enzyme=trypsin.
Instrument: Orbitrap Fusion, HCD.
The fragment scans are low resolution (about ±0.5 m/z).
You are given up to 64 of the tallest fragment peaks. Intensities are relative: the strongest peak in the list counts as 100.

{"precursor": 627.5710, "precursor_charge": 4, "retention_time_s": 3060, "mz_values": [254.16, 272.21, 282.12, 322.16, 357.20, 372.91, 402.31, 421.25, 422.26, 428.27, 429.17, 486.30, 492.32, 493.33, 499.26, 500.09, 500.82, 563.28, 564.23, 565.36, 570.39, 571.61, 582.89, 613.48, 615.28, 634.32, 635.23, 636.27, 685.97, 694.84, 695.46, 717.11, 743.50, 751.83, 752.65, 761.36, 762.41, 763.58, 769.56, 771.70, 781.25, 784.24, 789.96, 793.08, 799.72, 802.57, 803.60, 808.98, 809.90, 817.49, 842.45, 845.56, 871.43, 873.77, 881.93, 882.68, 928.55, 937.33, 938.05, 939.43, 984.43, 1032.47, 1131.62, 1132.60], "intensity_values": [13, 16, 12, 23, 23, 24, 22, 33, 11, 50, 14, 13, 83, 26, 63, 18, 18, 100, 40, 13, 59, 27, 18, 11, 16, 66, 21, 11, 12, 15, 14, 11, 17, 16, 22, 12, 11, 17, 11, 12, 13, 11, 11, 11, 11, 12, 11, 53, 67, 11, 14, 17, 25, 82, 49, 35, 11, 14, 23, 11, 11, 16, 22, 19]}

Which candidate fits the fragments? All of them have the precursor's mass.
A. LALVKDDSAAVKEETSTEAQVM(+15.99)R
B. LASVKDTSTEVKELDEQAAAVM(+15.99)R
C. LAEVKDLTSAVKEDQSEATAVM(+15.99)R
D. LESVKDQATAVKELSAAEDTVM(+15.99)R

It is B, LASVKDTSTEVKELDEQAAAVM(+15.99)R.

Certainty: 0.99
Fragment matches: {"322.16": "y2", "421.25": "y3", "492.32": "y4", "563.28": "y5", "282.12": "y5(2+)", "634.32": "y6", "762.41": "y7", "272.21": "b3", "499.26": "b5", "1032.47": "b10", "1131.62": "b11", "694.84": "b13(2+)", "808.98": "b15(2+)", "873.77": "b16(2+)", "254.16": "b3-H2O", "685.97": "b13-H2O(2+)", "928.55": "b17-H2O(2+)", "422.26": "y3 13C", "493.33": "y4 13C", "500.09": "b5 13C", "564.23": "y5 13C", "635.23": "y6 13C", "1132.60": "b11 13C"}